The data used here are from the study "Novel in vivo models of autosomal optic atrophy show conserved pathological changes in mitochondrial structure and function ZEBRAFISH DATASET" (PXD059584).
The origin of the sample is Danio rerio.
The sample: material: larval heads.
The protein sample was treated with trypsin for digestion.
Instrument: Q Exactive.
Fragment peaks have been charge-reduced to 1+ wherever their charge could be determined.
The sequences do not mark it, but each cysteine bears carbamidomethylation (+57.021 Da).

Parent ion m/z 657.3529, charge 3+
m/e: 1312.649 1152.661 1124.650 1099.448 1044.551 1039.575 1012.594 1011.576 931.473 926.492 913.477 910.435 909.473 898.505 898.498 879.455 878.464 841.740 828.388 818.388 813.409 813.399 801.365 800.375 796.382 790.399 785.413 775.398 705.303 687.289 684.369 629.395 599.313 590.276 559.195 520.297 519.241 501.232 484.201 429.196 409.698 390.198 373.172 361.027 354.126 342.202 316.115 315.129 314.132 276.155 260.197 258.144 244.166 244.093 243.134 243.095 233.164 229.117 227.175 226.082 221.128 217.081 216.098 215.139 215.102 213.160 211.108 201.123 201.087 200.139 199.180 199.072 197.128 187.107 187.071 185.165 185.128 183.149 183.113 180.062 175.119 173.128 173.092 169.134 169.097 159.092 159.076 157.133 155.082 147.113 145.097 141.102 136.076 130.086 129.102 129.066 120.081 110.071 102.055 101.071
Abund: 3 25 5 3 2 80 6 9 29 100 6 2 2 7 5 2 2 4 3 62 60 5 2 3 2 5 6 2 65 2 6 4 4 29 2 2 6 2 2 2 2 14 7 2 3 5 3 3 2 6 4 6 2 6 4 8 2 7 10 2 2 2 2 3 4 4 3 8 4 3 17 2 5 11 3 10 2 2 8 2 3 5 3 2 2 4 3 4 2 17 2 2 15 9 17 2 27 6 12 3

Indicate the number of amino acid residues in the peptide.
17 residues in total.

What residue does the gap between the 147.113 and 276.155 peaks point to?
A gap of 129.042 fits glutamate (E), residue mass 129.043.

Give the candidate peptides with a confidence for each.
* DVLRAEELLLLDAENEK	99%

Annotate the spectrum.
m/z 926.492: b8
m/z 1039.575: b9
m/z 705.303: y6
m/z 818.388: y7
m/z 813.409: b7
m/z 931.473: y8
m/z 590.276: y5
m/z 1152.661: b10
m/z 147.113: y1
m/z 199.180: LL-CO internal
m/z 129.102: y1-H2O
m/z 390.198: y3
m/z 102.055: E immonium
m/z 187.107: a2
m/z 185.165: VL-CO internal
m/z 227.175: LL internal
m/z 130.086: y1-NH3
m/z 1011.576: a9
m/z 201.123: LD-CO internal
m/z 229.117: LD internal
m/z 373.172: y3-NH3
m/z 785.413: a7
m/z 684.369: b6
m/z 519.241: y4
m/z 258.144: y2-H2O
m/z 244.093: EN internal
m/z 276.155: y2
m/z 898.498: a8
m/z 342.202: LLD internal
m/z 215.102: b2
m/z 213.160: VL internal
m/z 201.087: AE internal
m/z 243.134: EL internal
m/z 315.129: AEN internal
m/z 800.375: y7-H2O
m/z 316.115: DAE internal
m/z 215.139: EL-CO internal
m/z 173.092: AE-CO internal
m/z 187.071: DA internal
m/z 159.076: DA-CO internal
m/z 1044.551: y9
m/z 687.289: y6-H2O
m/z 801.365: y7-NH3
m/z 501.232: y4-H2O
m/z 409.698: y7++
m/z 216.098: EN-CO internal
m/z 226.082: EN-H2O internal
m/z 796.382: b7-NH3
m/z 520.297: b9++
m/z 909.473: b8-NH3
m/z 429.196: LDAE internal

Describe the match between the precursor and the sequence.
0.0 ppm, based on a calculated m/z of 657.3529.

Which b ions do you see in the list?
b2, b6, b7, b8, b9 and b10.

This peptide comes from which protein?
Envoplakin a (evpla, F1Q4X8), residues 41 to 57.